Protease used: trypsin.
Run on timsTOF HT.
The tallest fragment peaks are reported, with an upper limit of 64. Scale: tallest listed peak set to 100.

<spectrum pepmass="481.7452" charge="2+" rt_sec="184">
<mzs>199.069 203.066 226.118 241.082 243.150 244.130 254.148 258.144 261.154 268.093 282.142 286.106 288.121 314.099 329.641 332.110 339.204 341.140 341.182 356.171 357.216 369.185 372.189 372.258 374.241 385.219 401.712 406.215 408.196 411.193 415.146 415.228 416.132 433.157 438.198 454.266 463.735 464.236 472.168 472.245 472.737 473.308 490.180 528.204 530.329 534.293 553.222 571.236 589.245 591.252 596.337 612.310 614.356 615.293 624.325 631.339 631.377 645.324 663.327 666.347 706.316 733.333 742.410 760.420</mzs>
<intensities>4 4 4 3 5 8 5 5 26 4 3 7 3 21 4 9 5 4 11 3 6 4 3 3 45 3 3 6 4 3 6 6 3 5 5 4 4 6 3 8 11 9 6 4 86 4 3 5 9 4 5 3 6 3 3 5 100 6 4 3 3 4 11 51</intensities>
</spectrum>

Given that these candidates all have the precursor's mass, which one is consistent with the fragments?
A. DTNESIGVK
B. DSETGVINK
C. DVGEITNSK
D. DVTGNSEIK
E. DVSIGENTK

Option: B; peptide: DSETGVINK. Looking at matched b and y ions, we get 0 for A, 11 for B, 1 for C, 0 for D and 1 for E.

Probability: 0.99
Annotated peaks:
203.066  b_2
244.130  y_2-NH3
258.144  TGV internal
261.154  y_2
288.121  ETG internal
314.099  b_3-H2O
332.110  b_3
357.216  y_3-NH3
374.241  y_3
415.146  b_4-H2O
415.228  y_8-H2O(2+)
433.157  b_4
472.168  b_5-H2O
472.737  p-H2O(2+)
473.308  y_4
490.180  b_5
530.329  y_5
571.236  b_6-H2O
589.245  b_6
614.356  y_6-NH3
631.377  y_6
742.410  y_7-H2O
760.420  y_7